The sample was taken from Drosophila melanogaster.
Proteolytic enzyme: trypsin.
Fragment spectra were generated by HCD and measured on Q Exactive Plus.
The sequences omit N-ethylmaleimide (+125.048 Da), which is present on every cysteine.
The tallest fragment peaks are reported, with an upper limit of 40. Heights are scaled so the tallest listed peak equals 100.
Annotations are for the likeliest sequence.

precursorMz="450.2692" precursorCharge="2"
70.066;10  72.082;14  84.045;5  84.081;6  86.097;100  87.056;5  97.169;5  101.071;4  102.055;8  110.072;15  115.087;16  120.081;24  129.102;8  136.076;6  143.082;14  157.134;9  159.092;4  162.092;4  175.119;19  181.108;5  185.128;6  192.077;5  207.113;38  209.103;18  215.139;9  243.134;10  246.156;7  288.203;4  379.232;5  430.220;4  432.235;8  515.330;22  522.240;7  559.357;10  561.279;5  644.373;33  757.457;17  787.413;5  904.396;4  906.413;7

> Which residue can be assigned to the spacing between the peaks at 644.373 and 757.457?
It works out to 113.084, which fits leucine or isoleucine (L/I) (residue mass 113.084).

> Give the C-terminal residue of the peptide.
Arginine (R)

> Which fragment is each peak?
- 86.097: imm(L/I)
- 644.373: y5
- 515.330: y4
- 175.119: y1
- 757.457: y6
- 115.087: a2
- 143.082: b2
- 243.134: IE internal
- 157.134: AI-CO internal
- 215.139: IE-CO internal
- 102.055: imm(E)
- 185.128: AI internal
- 379.232: y6++
- 87.056: imm(N)
- 84.045: imm(E-H2O)
- 288.203: y2

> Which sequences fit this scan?
AAIENILR
How sure: 0.99